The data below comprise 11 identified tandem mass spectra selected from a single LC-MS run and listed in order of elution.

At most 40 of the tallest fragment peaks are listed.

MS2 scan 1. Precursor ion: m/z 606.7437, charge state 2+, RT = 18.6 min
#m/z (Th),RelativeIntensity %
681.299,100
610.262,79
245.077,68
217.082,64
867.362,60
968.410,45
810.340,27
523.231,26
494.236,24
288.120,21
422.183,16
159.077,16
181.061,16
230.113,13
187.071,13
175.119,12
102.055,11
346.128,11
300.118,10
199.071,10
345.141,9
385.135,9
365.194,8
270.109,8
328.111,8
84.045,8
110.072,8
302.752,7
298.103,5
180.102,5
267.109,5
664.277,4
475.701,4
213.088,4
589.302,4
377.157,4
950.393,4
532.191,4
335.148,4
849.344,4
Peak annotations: 175.119 -> y1 +R, 335.148 -> y2 +C(cam), 422.183 -> y3 +S, 523.231 -> y4 +T, 610.262 -> y5 +S, 681.299 -> y6 +A, 810.340 -> y7 +E, 867.362 -> y8 +G, 968.410 -> y9 +T, 245.077 -> b2 +DE, 346.128 -> b3 +T, 532.191 -> b5 +GE, 664.277 -> y6-NH3, 849.344 -> y8-H2O, 950.393 -> y9-H2O, 475.701 -> y9-H2O++, 328.111 -> b3-H2O, 385.135 -> b4-H2O, 217.082 -> a2, 159.077 -> internal TG, 187.071 -> internal GE, 270.109 -> internal ETG-H2O, 288.120 -> internal ETG, 345.141 -> internal GEAS, 84.045 -> Imm-E-H2O, 102.055 -> Imm-E
Possible peptides:
1. DETGEASTSC(cam)R (0.99)
PTMs: carbamidomethylation on C10
Theoretical neutral mass: 1211.4724 Da
Intensity explained: 84%
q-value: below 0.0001
Protein: Stretchin-Mlck, isoform R (Strn-Mlck, A1ZA73)

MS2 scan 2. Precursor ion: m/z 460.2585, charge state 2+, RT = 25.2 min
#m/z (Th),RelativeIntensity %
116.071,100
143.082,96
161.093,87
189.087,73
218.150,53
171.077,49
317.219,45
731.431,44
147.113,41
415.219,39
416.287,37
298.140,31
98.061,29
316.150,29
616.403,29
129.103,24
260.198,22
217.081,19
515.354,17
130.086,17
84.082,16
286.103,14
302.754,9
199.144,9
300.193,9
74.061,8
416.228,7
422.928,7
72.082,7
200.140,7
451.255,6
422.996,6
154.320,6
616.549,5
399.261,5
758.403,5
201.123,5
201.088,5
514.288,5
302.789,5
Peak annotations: 147.113 -> y1 +K, 218.150 -> y2 +A, 317.219 -> y3 +V, 416.287 -> y4 +V, 515.354 -> y5 +V, 616.403 -> y6 +T, 731.431 -> y7 +D, 189.087 -> b2 +ST, 129.103 -> y1-H2O, 130.086 -> y1-NH3, 200.140 -> y2-H2O, 201.123 -> y2-NH3, 300.193 -> y3-NH3, 399.261 -> y4-NH3, 171.077 -> b2-H2O, 286.103 -> b3-H2O, 161.093 -> a2, 451.255 -> precursor-H2O++, 199.144 -> internal VV, 217.081 -> internal TD, 298.140 -> internal DTV-H2O, 316.150 -> internal DTV, 415.219 -> internal DTVV, 72.082 -> Imm-V, 74.061 -> Imm-T, 84.082 -> Imm-K-NH3
Possible peptides:
1. STDTVVVAK (0.99)
PTMs: none
Theoretical neutral mass: 918.5022 Da
Intensity explained: 70%
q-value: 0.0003
Protein: Protein Obscurin (Obsc, A8DYP0)

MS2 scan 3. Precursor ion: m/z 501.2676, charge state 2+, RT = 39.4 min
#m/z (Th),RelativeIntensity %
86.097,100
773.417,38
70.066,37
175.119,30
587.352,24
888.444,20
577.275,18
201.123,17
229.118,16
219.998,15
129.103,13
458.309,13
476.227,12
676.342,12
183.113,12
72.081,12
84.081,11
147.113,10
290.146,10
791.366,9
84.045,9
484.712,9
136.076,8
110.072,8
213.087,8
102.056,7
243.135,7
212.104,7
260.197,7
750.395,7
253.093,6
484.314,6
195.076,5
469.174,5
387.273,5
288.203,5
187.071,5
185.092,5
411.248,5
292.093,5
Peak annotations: 175.119 -> y1 +R, 288.203 -> y2 +I, 387.273 -> y3 +V, 458.309 -> y4 +A, 587.352 -> y5 +E, 773.417 -> y7 +GE, 888.444 -> y8 +D, 229.118 -> b2 +LD, 201.123 -> a2, 187.071 -> internal GE, 72.081 -> Imm-V, 84.045 -> Imm-E-H2O, 86.097 -> Imm-L/I, 102.056 -> Imm-E
Possible peptides:
1. LDGEEAVIR (0.99)
PTMs: none
Theoretical neutral mass: 1000.5189 Da
Intensity explained: 54%
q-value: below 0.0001

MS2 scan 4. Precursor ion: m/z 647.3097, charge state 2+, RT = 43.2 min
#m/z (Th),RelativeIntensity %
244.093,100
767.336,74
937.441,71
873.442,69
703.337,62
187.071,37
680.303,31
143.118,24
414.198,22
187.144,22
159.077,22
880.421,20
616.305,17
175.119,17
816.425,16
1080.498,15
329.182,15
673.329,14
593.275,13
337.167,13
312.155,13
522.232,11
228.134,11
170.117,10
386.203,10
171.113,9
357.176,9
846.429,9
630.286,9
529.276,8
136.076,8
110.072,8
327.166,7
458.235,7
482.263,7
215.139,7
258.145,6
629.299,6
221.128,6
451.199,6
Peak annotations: 175.119 -> y1 +R, 451.199 -> y3 +M(ox)E, 522.232 -> y4 +A, 593.275 -> y5 +A, 680.303 -> y6 +S, 767.336 -> y7 +S, 880.421 -> y8 +L, 937.441 -> y9 +G, 187.071 -> b2 +DA, 244.093 -> b3 +G, 357.176 -> b4 +L, 414.198 -> b5 +G, 458.235 -> y4-CH4SO, 529.276 -> y5-CH4SO, 616.305 -> y6-CH4SO, 703.337 -> y7-CH4SO, 816.425 -> y8-CH4SO, 873.442 -> y9-CH4SO, 159.077 -> a2, 329.182 -> a4, 386.203 -> a5, 143.118 -> internal GL-CO, 171.113 -> internal GL, 228.134 -> internal GLG, 258.145 -> internal GLS
Possible peptides:
1. DAGLGLSSAAM(ox)ER (0.99)
PTMs: oxidation on M11
Theoretical neutral mass: 1292.6031 Da
Intensity explained: 82%
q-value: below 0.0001

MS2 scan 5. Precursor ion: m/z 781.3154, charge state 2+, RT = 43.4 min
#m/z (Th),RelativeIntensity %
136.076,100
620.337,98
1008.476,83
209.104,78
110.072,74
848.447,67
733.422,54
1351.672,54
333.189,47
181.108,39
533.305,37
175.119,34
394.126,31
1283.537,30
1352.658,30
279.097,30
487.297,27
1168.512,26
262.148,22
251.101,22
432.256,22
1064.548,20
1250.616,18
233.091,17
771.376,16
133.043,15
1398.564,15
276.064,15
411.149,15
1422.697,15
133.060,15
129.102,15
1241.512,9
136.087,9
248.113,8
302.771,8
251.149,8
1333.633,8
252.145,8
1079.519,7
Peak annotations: 175.119 -> y1 +R, 262.148 -> y2 +S, 333.189 -> y3 +A, 432.256 -> y4 +V, 533.305 -> y5 +T, 620.337 -> y6 +S, 733.422 -> y7 +L, 848.447 -> y8 +D, 1008.476 -> y9 +C(cam), 1168.512 -> y10 +C(cam), 1283.537 -> y11 +D, 1398.564 -> y12 +D, 279.097 -> b2 +YD, 394.126 -> b3 +D, 251.101 -> a2, 276.064 -> internal DC(cam), 133.043 -> Imm-C(cam), 136.076 -> Imm-Y
Possible peptides:
1. YDDC(cam)C(cam)DLSTVASR (0.99)
PTMs: carbamidomethylation on C4 and carbamidomethylation on C5
Theoretical neutral mass: 1560.6185 Da
Intensity explained: 60%
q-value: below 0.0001
Protein: Muscle-specific protein 300 kDa (Msp300, M9MRD1)

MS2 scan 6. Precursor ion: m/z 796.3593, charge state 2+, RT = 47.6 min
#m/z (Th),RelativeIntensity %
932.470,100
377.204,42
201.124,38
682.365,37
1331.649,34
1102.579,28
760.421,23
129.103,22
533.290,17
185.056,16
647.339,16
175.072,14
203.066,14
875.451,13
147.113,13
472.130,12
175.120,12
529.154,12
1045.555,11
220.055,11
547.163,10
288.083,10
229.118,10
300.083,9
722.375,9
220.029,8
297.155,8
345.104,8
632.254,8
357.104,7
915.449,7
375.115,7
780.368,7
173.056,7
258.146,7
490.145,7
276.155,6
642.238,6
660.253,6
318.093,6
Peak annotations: 147.113 -> y1 +K, 276.155 -> y2 +E, 377.204 -> y3 +T, 533.290 -> y5 +GV, 647.339 -> y6 +N, 760.421 -> y7 +L, 875.451 -> y8 +D, 932.470 -> y9 +G, 1045.555 -> y10 +I, 1102.579 -> y11 +G, 203.066 -> b2 +DS, 318.093 -> b3 +D, 375.115 -> b4 +G, 490.145 -> b5 +D, 547.163 -> b6 +G, 660.253 -> b7 +I, 129.103 -> y1-H2O, 258.146 -> y2-H2O, 915.449 -> y9-NH3, 185.056 -> b2-H2O, 300.083 -> b3-H2O, 357.104 -> b4-H2O, 472.130 -> b5-H2O, 529.154 -> b6-H2O, 642.238 -> b7-H2O, 175.072 -> a2, 632.254 -> a7, 173.056 -> internal DG, 201.124 -> internal VT, 229.118 -> internal DL, 288.083 -> internal DGD, 345.104 -> internal DGDG
Possible peptides:
1. DSDGDGIGDLNGVTEK (0.99)
PTMs: none
Theoretical neutral mass: 1590.7009 Da
Intensity explained: 80%
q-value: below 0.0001
Protein: Maltase A1 (Mal-A1, P07190)

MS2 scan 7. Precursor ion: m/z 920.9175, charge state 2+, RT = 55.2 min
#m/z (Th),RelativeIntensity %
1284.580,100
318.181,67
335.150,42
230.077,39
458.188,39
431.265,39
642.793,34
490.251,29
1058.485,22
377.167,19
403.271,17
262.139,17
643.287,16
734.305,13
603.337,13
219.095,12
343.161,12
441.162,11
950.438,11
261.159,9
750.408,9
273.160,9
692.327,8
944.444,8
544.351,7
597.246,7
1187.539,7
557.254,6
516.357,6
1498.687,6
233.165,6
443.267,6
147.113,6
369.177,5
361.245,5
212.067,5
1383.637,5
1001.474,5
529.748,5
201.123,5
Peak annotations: 335.150 -> y2 +C(cam)R, 597.246 -> y4 +FD, 734.305 -> y5 +H, 944.444 -> y7 +PI, 1058.485 -> y9 +GG, 529.748 -> y9++, 1284.580 -> y11 +PE, 642.793 -> y11++, 1383.637 -> y12 +V, 692.327 -> y12++, 1498.687 -> y13 +D, 230.077 -> b2 +DN, 343.161 -> b3 +L, 458.188 -> b4 +D, 557.254 -> b5 +V, 212.067 -> b2-H2O, 441.162 -> b4-NH3
Possible peptides:
1. DNLDVPEGGPIHFDC(cam)R (0.99)
PTMs: carbamidomethylation on C15
Theoretical neutral mass: 1839.8210 Da
Intensity explained: 53%
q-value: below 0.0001

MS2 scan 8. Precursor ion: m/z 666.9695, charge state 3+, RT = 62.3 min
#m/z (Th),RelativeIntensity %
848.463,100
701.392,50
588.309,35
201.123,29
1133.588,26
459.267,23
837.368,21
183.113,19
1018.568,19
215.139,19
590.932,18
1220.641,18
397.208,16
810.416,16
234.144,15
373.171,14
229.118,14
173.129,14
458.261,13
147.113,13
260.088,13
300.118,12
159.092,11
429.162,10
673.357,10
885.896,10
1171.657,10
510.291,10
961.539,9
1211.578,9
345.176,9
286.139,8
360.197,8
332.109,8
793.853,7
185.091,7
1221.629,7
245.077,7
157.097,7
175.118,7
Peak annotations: 147.113 -> y1 +K, 234.144 -> y2 +S, 397.208 -> y3 +Y, 510.291 -> y4 +L, 673.357 -> y5 +Y, 810.416 -> y6 +H, 1211.578 -> y9 +SWQ, 793.853 -> y12++ +DEM, 837.368 -> y13++ +S, 885.896 -> y14++ +P, 590.932 -> y14+++, 229.118 -> b2 +LD, 201.123 -> a2, 300.118 -> internal DPS, 332.109 -> internal SDE, 429.162 -> internal PSDE, 159.092 -> Imm-W
Possible peptides:
1. LDPSDEMSWQHYLYSK (0.99)
PTMs: none
Theoretical neutral mass: 1997.8829 Da
Intensity explained: 34%
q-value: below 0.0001
Protein: Ryanodine receptor (RyR, Q24498)
Probable second peptide in the scan: LSDGLFLEVANR (2+, m/z 667.36): 175.118 -> y1, 360.197 -> y3, 373.171 -> b4, 459.267 -> y4, 588.309 -> y5, 701.392 -> y6, 848.463 -> y7, 1018.568 -> y9, 1133.588 -> y10

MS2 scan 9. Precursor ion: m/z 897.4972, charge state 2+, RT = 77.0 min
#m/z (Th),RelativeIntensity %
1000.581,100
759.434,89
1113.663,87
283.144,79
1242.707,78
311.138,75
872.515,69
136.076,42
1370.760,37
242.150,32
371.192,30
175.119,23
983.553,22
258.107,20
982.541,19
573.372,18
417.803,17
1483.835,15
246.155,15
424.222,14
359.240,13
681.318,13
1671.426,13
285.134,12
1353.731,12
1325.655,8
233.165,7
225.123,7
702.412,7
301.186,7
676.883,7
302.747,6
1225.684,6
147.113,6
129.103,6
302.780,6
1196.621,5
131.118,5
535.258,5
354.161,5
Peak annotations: 175.119 -> y1 +R, 246.155 -> y2 +A, 359.240 -> y3 +I, 573.372 -> y5 +TL, 702.412 -> y6 +E, 759.434 -> y7 +G, 872.515 -> y8 +L, 1000.581 -> y9 +Q, 1113.663 -> y10 +I, 1242.707 -> y11 +E, 1370.760 -> y12 +Q, 1483.835 -> y13 +L, 311.138 -> b2 +YF, 424.222 -> b3 +L, 681.318 -> b5 +QE, 983.553 -> y9-NH3, 1225.684 -> y11-NH3, 1353.731 -> y12-NH3, 676.883 -> y12-H2O++, 535.258 -> b4-NH3, 283.144 -> a2, 242.150 -> internal LQ, 258.107 -> internal QE, 371.192 -> internal LQE, 136.076 -> Imm-Y
Possible peptides:
1. YFLQEIQLGETLIAR (0.99)
PTMs: none
Theoretical neutral mass: 1792.9723 Da
Intensity explained: 88%
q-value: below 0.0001
Protein: LD34461p (Tom20, Q95RF6)

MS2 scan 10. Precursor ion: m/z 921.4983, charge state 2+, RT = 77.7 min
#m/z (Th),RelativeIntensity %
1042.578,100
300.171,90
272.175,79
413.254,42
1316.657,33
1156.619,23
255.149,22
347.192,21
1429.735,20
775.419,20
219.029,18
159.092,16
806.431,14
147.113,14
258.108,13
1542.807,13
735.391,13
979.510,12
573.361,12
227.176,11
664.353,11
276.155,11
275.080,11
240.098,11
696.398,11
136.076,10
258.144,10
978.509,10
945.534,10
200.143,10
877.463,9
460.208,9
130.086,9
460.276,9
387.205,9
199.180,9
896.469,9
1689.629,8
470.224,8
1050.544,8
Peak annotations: 147.113 -> y1 +K, 276.155 -> y2 +E, 347.192 -> y3 +A, 460.276 -> y4 +I, 573.361 -> y5 +L, 775.419 -> y7 +SD, 945.534 -> y9 +GL, 1042.578 -> y10 +P, 1156.619 -> y11 +N, 1316.657 -> y12 +C(cam), 1429.735 -> y13 +L, 1542.807 -> y14 +L, 300.171 -> b2 +WL, 413.254 -> b3 +L, 130.086 -> y1-NH3, 258.144 -> y2-H2O, 1050.544 -> b9-NH3, 272.175 -> a2, 199.180 -> internal LL-CO, 227.176 -> internal LL, 275.080 -> internal C(cam)N, 387.205 -> internal LLC(cam), 470.224 -> internal PGLSD, 159.092 -> Imm-W
Possible peptides:
1. WLLLC(cam)NPGLSDLIAEK (0.99)
PTMs: carbamidomethylation on C5
Theoretical neutral mass: 1840.9757 Da
Intensity explained: 75%
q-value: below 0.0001
Protein: Glycogen phosphorylase (Glyp, Q9XTL9)

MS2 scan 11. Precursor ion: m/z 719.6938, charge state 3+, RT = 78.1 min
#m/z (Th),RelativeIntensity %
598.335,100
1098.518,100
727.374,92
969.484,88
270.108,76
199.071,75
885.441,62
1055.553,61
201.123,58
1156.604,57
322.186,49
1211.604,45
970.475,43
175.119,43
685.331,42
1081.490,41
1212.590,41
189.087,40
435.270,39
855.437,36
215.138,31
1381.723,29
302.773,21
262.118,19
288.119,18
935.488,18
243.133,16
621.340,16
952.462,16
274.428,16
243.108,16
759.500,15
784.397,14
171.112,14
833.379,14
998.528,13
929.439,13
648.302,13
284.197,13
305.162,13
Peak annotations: 175.119 -> y1 +R, 322.186 -> y2 +F, 435.270 -> y3 +I, 598.335 -> y4 +Y, 727.374 -> y5 +E, 855.437 -> y6 +Q, 969.484 -> y7 +N, 1098.518 -> y8 +E, 1211.604 -> y9 +I, 1381.723 -> y11 +GL, 935.488 -> y15++, 288.119 -> b3 +DTA, 648.302 -> b6 +FNV, 833.379 -> b8 +QG, 305.162 -> y2-NH3, 952.462 -> y7-NH3, 1081.490 -> y8-NH3, 199.071 -> b2-H2O, 270.108 -> b3-H2O, 929.439 -> b9-NH3, 189.087 -> a2, 171.112 -> internal GL, 215.138 -> internal IE-CO, 243.108 -> internal NQ, 243.133 -> internal IE, 262.118 -> internal FN, 284.197 -> internal GLI
Possible peptides:
1. DTAFNVQGLIENQEYIFR (0.99)
PTMs: none
Theoretical neutral mass: 2156.0538 Da
Intensity explained: 70%
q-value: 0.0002
Protein: Bent, isoform F (bt, D1YSG0)

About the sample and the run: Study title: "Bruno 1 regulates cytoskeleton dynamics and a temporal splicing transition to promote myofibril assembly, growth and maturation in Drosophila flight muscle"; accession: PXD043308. This one is from Drosophila melanogaster. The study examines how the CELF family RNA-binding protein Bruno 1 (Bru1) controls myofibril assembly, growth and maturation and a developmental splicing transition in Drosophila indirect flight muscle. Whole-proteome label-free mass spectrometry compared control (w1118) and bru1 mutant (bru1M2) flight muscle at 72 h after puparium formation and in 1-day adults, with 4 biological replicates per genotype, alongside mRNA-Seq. Dissected flight muscle (30 flies per sample) processed with iST kit (trypsin); peptides separated on 25 cm C18 nanoLC column, 100 min gradient; Q Exactive HF, data-dependent top-10 acquisition, label-free. Sample conditions: material: flight muscle. The proteins were cleaved with trypsin. Precursors were fragmented using HCD; instrument: Q Exactive HF.